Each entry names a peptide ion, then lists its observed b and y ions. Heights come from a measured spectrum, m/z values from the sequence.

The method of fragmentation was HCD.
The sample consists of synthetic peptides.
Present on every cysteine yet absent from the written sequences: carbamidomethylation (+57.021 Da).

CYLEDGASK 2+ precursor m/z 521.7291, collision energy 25
147.113 4 y1
234.145 7 y2
324.101 42 b2
360.182 3 y7++
362.203 8 y4
437.185 15 b3
477.230 15 y5
566.228 4 b4
606.273 44 y6
719.357 100 y7
882.420 12 y8

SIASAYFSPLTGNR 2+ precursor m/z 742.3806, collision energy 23
175.119 3 y1
201.123 26 b2
272.160 21 b3
289.162 2 y2
346.183 10 y3
359.193 12 b4
430.230 17 b5
447.231 9 y4
527.769 4 y9++
560.315 1 y5
563.288 3 y10++
593.293 12 b6
606.804 6 y11++
642.323 20 y12++
657.368 62 y6
740.361 12 b7
744.400 93 y7
827.393 8 b8
891.468 100 y8
1037.530 3 b10
1054.532 93 y9
1125.569 27 y10
1138.578 3 b11
1195.599 1 b12
1212.601 28 y11
1283.638 24 y12

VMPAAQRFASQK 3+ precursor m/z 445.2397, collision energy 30
147.113 15 y1
231.116 10 b2
275.171 2 y2
362.203 3 y3
433.241 3 y4
468.257 11 y8++
470.243 2 b5
503.775 24 y9++
552.301 100 y10++
580.309 2 y5
617.822 5 y11++
736.410 2 y6
864.469 3 y7
935.506 7 y8
1006.543 6 y9

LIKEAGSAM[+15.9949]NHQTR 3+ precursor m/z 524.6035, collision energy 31
175.119 7 y1
227.175 15 b2
271.146 6 y4++
276.167 10 y2
401.685 2 y6++
404.225 15 y3
437.203 7 y7++
480.719 6 y8++
484.313 7 b4
509.230 24 y9++
541.284 11 y4
544.749 56 y10++
555.350 2 b5
609.270 60 y11++
655.327 17 y5
673.318 100 y12++
729.860 8 y13++
802.362 6 y6
873.400 4 y7
960.432 2 y8
1017.453 5 y9
1088.490 8 y10
1217.533 2 y11

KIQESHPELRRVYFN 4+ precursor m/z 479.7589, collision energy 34
133.061 12 y1
242.186 2 b2
280.129 2 y2
362.193 3 b6++
370.245 2 b3
398.552 6 y9+++
444.239 3 y10+++
473.249 6 y11+++
475.241 3 b8++
484.277 22 y7++
499.287 2 b4
548.799 3 y8++
558.950 3 y13+++
586.320 5 b5
596.644 6 y14+++
597.325 100 y9++
665.854 7 y10++
709.370 12 y11++
723.378 2 b6
773.892 22 y12++
837.921 13 y13++